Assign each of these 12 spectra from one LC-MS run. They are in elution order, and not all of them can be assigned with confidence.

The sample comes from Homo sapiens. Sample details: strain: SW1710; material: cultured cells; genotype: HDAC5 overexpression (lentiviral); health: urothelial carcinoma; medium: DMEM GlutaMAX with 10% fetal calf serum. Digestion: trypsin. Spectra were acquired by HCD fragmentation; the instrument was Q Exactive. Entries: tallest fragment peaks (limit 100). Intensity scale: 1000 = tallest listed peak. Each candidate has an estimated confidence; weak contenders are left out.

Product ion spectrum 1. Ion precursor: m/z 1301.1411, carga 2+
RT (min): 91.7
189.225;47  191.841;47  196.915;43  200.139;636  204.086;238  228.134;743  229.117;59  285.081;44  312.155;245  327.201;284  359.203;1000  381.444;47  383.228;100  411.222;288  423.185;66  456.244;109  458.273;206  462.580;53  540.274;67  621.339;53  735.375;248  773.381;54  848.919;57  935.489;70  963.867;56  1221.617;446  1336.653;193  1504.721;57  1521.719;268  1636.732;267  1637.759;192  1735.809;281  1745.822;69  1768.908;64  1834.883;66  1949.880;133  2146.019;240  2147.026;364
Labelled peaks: a2 at 200.139 | b2 at 228.134 | VE internal at 229.117 | PVD internal at 312.155 | b3 at 327.201 | y3 at 359.203 | PVDV internal at 411.222 | b4 at 456.244 | y4 at 458.273 | y5 at 621.339 | y6 at 735.375 | y8 at 935.489 | y11 at 1221.617 | y12 at 1336.653 | y14 at 1521.719 | y15 at 1636.732 | y16 at 1735.809 | y17 at 1834.883 | y20 at 2146.019 | y20 iso1 at 2147.026
Suggested sequence: (cam)-GLVEPVDVVDNADGTQTVNYVPSR
Est. probability: 55%
Close rivals: none found

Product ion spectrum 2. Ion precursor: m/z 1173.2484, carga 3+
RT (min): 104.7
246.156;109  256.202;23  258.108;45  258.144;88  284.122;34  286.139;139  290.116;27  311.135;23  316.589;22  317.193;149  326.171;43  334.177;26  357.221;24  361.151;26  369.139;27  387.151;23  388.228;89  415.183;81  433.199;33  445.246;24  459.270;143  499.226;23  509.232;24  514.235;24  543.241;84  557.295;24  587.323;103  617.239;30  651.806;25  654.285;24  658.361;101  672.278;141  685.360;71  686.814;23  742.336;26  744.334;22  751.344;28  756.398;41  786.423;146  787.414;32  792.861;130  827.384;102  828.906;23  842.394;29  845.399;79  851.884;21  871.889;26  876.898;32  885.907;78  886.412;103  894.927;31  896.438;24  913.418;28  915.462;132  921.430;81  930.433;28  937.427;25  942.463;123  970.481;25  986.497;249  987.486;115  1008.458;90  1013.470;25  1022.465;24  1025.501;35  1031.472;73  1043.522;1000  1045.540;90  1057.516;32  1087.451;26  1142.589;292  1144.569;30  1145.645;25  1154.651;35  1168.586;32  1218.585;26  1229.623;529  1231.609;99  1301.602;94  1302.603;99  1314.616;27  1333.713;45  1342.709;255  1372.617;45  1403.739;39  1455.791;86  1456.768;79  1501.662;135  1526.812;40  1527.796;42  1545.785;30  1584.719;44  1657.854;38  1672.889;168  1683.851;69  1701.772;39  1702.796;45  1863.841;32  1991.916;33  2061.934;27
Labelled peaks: y2 at 246.156 | EQ internal at 258.108 | VSA internal at 258.144 | SAM internal at 290.116 | y3 at 317.193 | b6-H2O++ at 334.177 | b3 at 357.221 | SAMA internal at 361.151 | y4 at 388.228 | y5 at 459.270 | b5 at 557.295 | y6 at 587.323 | y7 at 658.361 | b6 at 685.360 | b13++ at 686.814 | b14-H2O++ at 742.336 | b14++ at 751.344 | b7 at 756.398 | y8 at 786.423 | b15-H2O++ at 792.861 | b16-H2O++ at 842.394 | b17-H2O++ at 885.907 | b17-NH3++ at 886.412 | b17++ at 894.927 | y9 at 915.462 | b18-H2O++ at 921.430 | b18++ at 930.433 | b9 at 942.463 | y10 at 986.497 | b20-H2O++ at 1022.465 | b10-H2O at 1025.501 | b20++ at 1031.472 | b10 at 1043.522 | y12 at 1142.589 | b22++ at 1144.569 | y13 at 1229.623 | b12 at 1301.602 | b12 iso1 at 1302.603 | y14 at 1342.709 | b13 at 1372.617 | y15 at 1455.791 | b14 at 1501.662 | y16 at 1526.812 | b15-H2O at 1584.719 | y17 at 1657.854 | b16 at 1701.772 | b20 at 2061.934
Suggested sequence: SLREAQAGETEEAETVSAMALLSVGAEQAQAAAAR via the M+1 peak
Est. probability: 99%
Close rivals: none found

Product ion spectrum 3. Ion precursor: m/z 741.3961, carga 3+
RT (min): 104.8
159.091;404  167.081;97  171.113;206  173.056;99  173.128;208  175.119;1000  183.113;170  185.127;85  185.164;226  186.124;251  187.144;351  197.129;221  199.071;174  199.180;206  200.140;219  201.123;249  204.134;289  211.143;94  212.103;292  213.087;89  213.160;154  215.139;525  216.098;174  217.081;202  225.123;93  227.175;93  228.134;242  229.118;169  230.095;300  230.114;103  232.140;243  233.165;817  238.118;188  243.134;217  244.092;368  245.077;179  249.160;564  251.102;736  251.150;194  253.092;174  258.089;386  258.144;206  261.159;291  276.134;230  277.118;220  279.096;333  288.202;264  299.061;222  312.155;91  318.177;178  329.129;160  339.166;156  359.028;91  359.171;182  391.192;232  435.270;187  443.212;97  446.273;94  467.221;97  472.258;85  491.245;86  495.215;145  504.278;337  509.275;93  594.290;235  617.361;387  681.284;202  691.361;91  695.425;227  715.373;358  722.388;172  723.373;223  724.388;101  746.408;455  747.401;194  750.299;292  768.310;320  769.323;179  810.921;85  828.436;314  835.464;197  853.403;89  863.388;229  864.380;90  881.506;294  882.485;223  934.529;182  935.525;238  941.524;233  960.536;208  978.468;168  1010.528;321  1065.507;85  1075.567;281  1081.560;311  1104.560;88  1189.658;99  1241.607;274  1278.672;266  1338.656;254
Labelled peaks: none
Suggested sequence: unidentified

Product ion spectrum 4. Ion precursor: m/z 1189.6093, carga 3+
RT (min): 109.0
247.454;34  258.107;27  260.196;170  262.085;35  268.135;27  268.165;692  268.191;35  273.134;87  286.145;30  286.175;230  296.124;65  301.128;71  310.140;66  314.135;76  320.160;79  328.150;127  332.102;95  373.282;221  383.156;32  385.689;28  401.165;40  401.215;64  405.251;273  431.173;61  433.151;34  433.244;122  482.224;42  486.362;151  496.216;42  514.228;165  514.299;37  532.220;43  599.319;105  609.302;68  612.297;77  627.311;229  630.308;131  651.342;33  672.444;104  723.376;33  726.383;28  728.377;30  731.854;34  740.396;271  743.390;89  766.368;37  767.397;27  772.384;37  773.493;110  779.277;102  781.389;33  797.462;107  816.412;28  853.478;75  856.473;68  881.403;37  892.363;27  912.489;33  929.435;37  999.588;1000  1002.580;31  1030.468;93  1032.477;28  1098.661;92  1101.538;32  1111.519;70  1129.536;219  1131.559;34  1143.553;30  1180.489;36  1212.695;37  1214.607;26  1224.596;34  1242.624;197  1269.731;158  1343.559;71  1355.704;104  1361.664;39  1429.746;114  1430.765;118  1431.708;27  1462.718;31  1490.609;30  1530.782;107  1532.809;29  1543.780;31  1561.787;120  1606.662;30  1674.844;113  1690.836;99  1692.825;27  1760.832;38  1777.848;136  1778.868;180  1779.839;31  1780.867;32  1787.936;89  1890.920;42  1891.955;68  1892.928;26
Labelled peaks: y2 at 260.196 | C(cam)T internal at 262.085 | b3-H2O at 268.165 | b3 at 286.175 | PSE-H2O internal at 296.124 | PET-H2O internal at 310.140 | PSE internal at 314.135 | TAF internal at 320.160 | PET internal at 328.150 | C(cam)GN internal at 332.102 | y3 at 373.282 | PSES internal at 401.165 | TWI internal at 401.215 | a4 at 405.251 | C(cam)GNV internal at 431.173 | TC(cam)GN internal at 433.151 | b4 at 433.244 | y4 at 486.362 | PETW internal at 514.228 | TWII internal at 514.299 | b6-H2O at 599.319 | PETWI internal at 627.311 | y5 at 672.444 | b14++ at 731.854 | PETWII internal at 740.396 | b15-H2O++ at 772.384 | y6 at 773.493 | b15++ at 781.389 | y8 at 999.588 | y9 at 1098.661 | y10 at 1212.695 | y11 at 1269.731 | b13 at 1361.664 | y12 at 1429.746 | b14 at 1462.718 | y13 at 1530.782 | b15-H2O at 1543.780 | b15 at 1561.787 | b16 at 1674.844 | y14 at 1690.836 | y15-NH3 at 1760.832 | y15 at 1777.848 | b17 at 1787.936 | y16 at 1890.920
Suggested sequence: LTAFPSESVKEGDTVIISC(cam)TC(cam)GNVPETWIILK via the M+2 peak
Est. probability: 99%
Close rivals: none found

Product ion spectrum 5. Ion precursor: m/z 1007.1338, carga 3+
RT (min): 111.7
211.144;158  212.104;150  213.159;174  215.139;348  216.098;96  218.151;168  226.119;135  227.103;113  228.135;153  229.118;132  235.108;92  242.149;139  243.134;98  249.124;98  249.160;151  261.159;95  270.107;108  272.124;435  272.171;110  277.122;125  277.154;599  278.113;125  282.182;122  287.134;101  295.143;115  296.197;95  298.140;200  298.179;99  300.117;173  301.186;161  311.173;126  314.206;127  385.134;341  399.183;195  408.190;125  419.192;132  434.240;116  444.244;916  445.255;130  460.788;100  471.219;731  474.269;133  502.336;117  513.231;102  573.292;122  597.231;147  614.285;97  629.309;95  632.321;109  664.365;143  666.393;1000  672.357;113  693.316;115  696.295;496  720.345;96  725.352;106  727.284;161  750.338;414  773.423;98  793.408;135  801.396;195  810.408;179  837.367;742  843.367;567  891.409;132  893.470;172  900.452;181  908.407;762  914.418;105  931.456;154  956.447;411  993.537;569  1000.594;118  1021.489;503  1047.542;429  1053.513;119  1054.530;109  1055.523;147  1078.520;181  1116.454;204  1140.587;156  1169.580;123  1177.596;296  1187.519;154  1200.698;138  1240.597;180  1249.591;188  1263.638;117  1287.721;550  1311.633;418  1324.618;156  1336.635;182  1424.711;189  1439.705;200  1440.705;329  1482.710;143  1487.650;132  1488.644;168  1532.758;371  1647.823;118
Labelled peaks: ASG internal at 216.098 | NPV internal at 311.173 | y9++ at 419.192 | y4 at 434.240 | b5 at 597.231 | y7 at 693.316 | b6 at 696.295 | y8 at 750.338 | y9 at 837.367 | b7 at 843.367 | y10 at 908.407 | b8 at 956.447 | y11 at 1021.489 | b10 at 1187.519 | y13 at 1249.591 | y25-NH3++ at 1311.633 | y14 at 1336.635 | b12 at 1487.650 | b12 iso1 at 1488.644 | y16 at 1532.758
Suggested sequence: (cam)-GHESEVFIC(cam)AWNPVSDLLASGSGDSTAR
Est. probability: 40%
Close rivals: GH(cam)ESEVFIC(cam)AWNPVSDLLASGSGDSTAR, 25%

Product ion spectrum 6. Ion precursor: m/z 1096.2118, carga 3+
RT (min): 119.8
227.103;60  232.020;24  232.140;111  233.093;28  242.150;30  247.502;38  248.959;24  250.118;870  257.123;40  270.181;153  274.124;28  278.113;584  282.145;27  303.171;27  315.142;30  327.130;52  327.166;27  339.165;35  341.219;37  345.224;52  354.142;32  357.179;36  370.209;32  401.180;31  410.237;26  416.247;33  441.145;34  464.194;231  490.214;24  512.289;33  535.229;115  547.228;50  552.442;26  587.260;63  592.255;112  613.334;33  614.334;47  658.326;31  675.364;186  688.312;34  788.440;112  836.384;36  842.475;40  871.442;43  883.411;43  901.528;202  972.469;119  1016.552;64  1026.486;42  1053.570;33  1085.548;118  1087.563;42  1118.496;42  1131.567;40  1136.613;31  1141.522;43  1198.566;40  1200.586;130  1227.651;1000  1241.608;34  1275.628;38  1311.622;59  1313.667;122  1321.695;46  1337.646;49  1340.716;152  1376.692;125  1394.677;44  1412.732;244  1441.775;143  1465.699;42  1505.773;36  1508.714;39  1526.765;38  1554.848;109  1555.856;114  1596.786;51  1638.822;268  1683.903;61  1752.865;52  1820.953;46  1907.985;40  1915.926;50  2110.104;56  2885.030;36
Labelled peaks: y2 at 232.140 | AGL internal at 242.150 | a2 at 250.118 | C(cam)I internal at 274.124 | b2 at 278.113 | WAG internal at 315.142 | PND internal at 327.130 | y3 at 345.224 | SHE internal at 354.142 | b3 at 464.194 | b4 at 535.229 | b5 at 592.255 | y11++ at 614.334 | y6-NH3 at 658.326 | y6 at 675.364 | y7 at 788.440 | y8 at 901.528 | y9 at 1016.552 | y11 at 1227.651 | y12 at 1340.716 | y26++ at 1376.692 | y13 at 1441.775 | y14 at 1554.848 | y14 iso1 at 1555.856 | y15 at 1683.903 | y16 at 1820.953 | y17 at 1907.985 | y19 at 2110.104
Suggested sequence: (cam)-GYWAGLDASAQTTSHELTIPNDLIGC(cam)IIGR
Est. probability: 70%
Close rivals: none found

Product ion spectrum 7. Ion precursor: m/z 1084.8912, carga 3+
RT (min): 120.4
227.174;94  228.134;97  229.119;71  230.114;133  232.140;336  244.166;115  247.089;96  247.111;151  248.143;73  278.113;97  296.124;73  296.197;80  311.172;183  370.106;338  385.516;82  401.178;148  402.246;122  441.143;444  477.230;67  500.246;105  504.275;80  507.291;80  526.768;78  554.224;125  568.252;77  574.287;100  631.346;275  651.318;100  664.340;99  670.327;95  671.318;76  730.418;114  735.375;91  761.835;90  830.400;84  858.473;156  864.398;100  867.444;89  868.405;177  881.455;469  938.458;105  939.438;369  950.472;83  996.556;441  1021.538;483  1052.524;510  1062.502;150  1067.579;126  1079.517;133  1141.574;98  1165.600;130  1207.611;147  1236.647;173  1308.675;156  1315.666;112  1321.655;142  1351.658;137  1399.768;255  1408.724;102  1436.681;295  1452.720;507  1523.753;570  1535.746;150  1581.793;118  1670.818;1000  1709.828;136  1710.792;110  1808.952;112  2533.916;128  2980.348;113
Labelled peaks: GIG internal at 228.134 | y2 at 232.140 | b2 at 247.111 | PNV internal at 311.172 | y4 at 402.246 | y6 at 631.346 | b5 at 651.318 | y7 at 730.418 | y8 at 858.473 | y9 at 1021.538 | b10-NH3 at 1062.502 | b10 at 1079.517 | y10 at 1207.611 | y11 at 1321.655 | y12 at 1436.681 | y13 at 1535.746
Suggested sequence: VM(ox)KEFVGGNTPNVLTLVDNWYQVTQGIGR via the M+1 peak
Est. probability: 85%
Close rivals: none found

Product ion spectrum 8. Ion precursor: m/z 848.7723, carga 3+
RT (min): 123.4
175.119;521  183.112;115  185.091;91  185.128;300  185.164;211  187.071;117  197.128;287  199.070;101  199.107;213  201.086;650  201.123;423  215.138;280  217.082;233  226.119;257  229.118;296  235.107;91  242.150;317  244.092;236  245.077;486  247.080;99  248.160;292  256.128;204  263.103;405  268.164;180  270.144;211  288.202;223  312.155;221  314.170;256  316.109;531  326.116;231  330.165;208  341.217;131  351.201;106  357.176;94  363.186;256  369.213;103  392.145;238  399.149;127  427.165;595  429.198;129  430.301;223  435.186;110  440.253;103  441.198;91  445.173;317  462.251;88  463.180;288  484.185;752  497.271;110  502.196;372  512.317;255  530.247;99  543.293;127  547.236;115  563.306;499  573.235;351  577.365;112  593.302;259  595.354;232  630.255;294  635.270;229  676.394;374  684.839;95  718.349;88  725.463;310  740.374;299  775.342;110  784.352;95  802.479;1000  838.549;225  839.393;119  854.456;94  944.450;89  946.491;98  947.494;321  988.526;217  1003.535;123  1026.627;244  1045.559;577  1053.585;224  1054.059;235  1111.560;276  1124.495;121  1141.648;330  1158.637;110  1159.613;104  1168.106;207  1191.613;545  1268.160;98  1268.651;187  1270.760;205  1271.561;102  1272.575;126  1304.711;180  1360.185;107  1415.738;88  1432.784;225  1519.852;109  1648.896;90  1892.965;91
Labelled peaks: b2-H2O at 199.070 | b2 at 217.082 | y4 at 430.301 | y5 at 577.365 | b12-H2O++ at 740.374 | y7 at 802.479 | y9 at 988.526 | y10 at 1045.559 | b9 at 1124.495 | y11 at 1158.637 | b10 at 1271.561 | b10 iso1 at 1272.575
Suggested sequence: ESEWKGPFYFILGADPQFGLIK via the M+2 peak
Est. probability: 90%
Close rivals: none found

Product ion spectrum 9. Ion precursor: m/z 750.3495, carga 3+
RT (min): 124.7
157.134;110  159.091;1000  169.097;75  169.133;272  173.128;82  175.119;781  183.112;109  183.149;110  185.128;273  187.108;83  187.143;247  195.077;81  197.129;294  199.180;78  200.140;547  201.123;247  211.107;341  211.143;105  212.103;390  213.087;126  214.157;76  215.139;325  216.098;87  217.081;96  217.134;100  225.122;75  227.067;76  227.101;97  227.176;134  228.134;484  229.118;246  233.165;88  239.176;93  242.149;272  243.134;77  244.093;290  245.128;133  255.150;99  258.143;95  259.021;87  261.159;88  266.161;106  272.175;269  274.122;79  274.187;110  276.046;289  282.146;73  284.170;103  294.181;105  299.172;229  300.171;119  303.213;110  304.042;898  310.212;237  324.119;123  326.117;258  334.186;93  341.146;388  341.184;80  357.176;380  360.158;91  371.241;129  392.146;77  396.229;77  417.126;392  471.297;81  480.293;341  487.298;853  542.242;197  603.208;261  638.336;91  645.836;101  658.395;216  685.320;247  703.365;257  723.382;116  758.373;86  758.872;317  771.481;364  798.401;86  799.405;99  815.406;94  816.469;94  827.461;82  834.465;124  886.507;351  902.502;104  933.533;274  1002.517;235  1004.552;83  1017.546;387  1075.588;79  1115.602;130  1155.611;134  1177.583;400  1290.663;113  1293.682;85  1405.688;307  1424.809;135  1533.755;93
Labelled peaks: Imm-W at 159.091 | y1 at 175.119 | y3-NH3++ at 200.140 | a2 at 276.046 | y2 at 303.213 | b2 at 304.042 | IQD internal at 357.176 | MDL internal at 360.158 | b3 at 417.126 | b4 at 603.208 | y10++ at 645.836 | y5 at 658.395 | y12-H2O++ at 758.373 | y12-NH3++ at 758.872 | y6 at 771.481 | y13-NH3++ at 815.406 | y7 at 886.507 | y8 at 1017.546 | y9 at 1177.583 | y10 at 1290.663 | y11 at 1405.688 | y12 at 1533.755
Suggested sequence: C(pyrocam)C(cam)LWIQDLC(cam)MDLQNLKR
Est. probability: 90%
Close rivals: none found

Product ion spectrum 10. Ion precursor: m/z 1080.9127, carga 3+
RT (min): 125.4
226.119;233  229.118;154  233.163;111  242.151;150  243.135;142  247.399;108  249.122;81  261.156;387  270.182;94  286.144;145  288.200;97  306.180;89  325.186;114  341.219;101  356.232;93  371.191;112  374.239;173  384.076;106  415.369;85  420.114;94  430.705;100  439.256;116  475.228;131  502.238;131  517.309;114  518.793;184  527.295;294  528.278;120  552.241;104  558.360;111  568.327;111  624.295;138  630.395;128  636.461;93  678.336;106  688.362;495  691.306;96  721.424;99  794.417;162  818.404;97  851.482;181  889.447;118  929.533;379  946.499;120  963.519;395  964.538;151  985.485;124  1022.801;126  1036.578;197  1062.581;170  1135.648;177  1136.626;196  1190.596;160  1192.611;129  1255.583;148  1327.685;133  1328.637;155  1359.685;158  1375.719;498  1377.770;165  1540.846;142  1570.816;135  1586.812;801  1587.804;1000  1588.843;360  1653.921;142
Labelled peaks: b2-NH3 at 226.119 | LD internal at 229.118 | LE internal at 243.135 | y2 at 261.156 | VQP internal at 325.186 | ILN internal at 341.219 | y3-H2O at 356.232 | y3 at 374.239 | PLLD internal at 439.256 | b10++ at 518.793 | b5 at 527.295 | y5 at 558.360 | b11++ at 568.327 | y12++ at 688.362 | y6 at 721.424 | y8-NH3 at 946.499 | y8 at 963.519 | b10 at 1036.578 | b11 at 1135.648 | y12 at 1375.719 | b13 at 1377.770 | b14 at 1540.846 | y14 at 1587.804 | b15 at 1653.921
Suggested sequence: NKGVQPLLDAVLEYLPN(deam)PSEVQNYAILNK
Est. probability: 70%
Close rivals: NKGVQPLLDAVLEYLPNPSEVQNYAILNK via the M+1 peak, 20%

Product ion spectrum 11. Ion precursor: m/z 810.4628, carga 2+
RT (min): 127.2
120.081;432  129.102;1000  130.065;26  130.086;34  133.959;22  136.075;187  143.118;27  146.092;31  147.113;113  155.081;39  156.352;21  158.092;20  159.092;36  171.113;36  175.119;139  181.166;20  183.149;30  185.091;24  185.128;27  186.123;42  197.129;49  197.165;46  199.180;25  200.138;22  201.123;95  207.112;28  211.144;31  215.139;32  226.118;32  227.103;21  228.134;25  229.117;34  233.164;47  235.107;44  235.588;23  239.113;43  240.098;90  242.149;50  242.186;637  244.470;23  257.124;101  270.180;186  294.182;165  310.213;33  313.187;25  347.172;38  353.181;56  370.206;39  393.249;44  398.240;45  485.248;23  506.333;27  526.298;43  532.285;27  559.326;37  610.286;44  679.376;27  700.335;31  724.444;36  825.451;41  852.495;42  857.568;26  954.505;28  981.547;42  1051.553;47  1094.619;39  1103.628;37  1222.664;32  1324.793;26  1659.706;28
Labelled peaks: Imm-F at 120.081 | a1 at 129.102 | y1-NH3 at 130.086 | y1 at 147.113 | AL internal at 185.128 | IQ internal at 242.149 | a2 at 242.186 | QQ internal at 257.124 | b2 at 270.180 | y2 at 294.182 | GAFA internal at 347.172 | IQQ internal at 370.206 | y3 at 393.249 | b3 at 398.240 | y4 at 506.333 | b4 at 526.298 | y6 at 724.444 | b7 at 825.451 | y8 at 852.495 | y9 at 981.547 | y10 at 1094.619 | y11 at 1222.664
Suggested sequence: (cam)-VIQQLEGAFALVFK
Est. probability: 75%
Close rivals: none found

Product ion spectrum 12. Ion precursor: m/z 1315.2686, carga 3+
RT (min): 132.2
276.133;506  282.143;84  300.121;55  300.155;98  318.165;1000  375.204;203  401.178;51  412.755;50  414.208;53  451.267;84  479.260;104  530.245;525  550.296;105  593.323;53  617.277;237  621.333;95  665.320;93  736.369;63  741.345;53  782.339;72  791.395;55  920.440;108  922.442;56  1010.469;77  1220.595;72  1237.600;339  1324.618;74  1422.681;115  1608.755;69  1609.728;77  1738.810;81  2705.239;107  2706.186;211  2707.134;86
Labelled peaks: b2 at 276.133 | SPD internal at 300.121 | y3-H2O at 300.155 | y3 at 318.165 | b3 at 375.204 | VWD internal at 401.178 | PPGQV internal at 479.260 | y5 at 530.245 | PPGQVA internal at 550.296 | y6 at 617.277 | y8-H2O at 741.345 | y13-NH3 at 1220.595 | y13 at 1237.600 | b22 at 2705.239
Suggested sequence: FQVWDYEEGEVEALLDRYFEADPPGQVAASPDPTT via the M+2 peak
Est. probability: 55%
Close rivals: none found